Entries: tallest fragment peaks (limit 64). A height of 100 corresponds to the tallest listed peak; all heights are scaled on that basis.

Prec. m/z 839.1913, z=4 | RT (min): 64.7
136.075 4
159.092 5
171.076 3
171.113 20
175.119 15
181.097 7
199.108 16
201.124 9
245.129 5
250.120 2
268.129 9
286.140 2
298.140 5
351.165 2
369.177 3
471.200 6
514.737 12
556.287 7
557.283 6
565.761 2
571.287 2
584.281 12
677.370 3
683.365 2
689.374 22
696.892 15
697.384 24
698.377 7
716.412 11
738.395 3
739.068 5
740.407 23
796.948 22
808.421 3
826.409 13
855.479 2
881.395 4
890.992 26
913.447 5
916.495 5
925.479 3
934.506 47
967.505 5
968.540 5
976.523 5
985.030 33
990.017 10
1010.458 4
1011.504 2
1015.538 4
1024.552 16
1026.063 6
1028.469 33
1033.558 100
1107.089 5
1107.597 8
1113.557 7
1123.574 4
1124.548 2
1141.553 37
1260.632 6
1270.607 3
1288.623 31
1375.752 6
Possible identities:
1. FGEHLLESDLFPTSTSLSPFYLRPPSFLR 99%
Modifications: none | Chemical formula: C158H233N37O44 | Theoretical neutral mass: 3352.7132 Da | Intensity explained: 83% | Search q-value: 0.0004 | Protein: Alpha-crystallin B chain (CRYAB, P02511) | Protein positions: 28-56 | Organism: Homo sapiens
Fragment ions:
136.075 4 imm(Y)
159.092 5 unassigned
171.076 3 unassigned
171.113 20 PT-28 internal
175.119 15 y1
181.097 7 PT-18 internal
199.108 16 PT internal
201.124 9 SL internal
245.129 5 FP internal
250.120 2 unassigned
268.129 9 PTS-18 internal
286.140 2 PTS internal
298.140 5 unassigned
351.165 2 unassigned
369.177 3 unassigned
471.200 6 b4
514.737 12 b9(2+)
556.287 7 a5
557.283 6 unassigned
565.761 2 unassigned
571.287 2 unassigned
584.281 12 b5
677.370 3 unassigned
683.365 2 unassigned
689.374 22 y18(3+)
696.892 15 y11(2+)
697.384 24 unassigned
698.377 7 unassigned
716.412 11 y6
738.395 3 y19(3+)
739.068 5 unassigned
740.407 23 y12(2+)
796.948 22 y13(2+)
808.421 3 unassigned
826.409 13 b7
855.479 2 y7-17
881.395 4 unassigned
890.992 26 y15(2+)
913.447 5 b8
916.495 5 unassigned
925.479 3 unassigned
934.506 47 y16(2+)
967.505 5 unassigned
968.540 5 unassigned
976.523 5 y17-17(2+)
985.030 33 y17(2+)
990.017 10 unassigned
1010.458 4 b9-18
1011.504 2 unassigned
1015.538 4 unassigned
1024.552 16 y18-18(2+)
1026.063 6 unassigned
1028.469 33 b9
1033.558 100 y18(2+)
1107.089 5 y19(2+)
1107.597 8 y19(2+) M+1
1113.557 7 a10
1123.574 4 unassigned
1124.548 2 unassigned
1141.553 37 b10
1260.632 6 a11
1270.607 3 b11-18
1288.623 31 b11
1375.752 6 y11-17

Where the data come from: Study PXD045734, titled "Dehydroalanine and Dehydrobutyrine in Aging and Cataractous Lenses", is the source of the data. This sample is of Homo sapiens origin. Experimental condition: material: lens fiber cells; extract: urea-insoluble fraction; lens region: outer nucleus. Proteins were proteolysed with trypsin. Note that the data were acquired on Q Exactive with HCD fragmentation.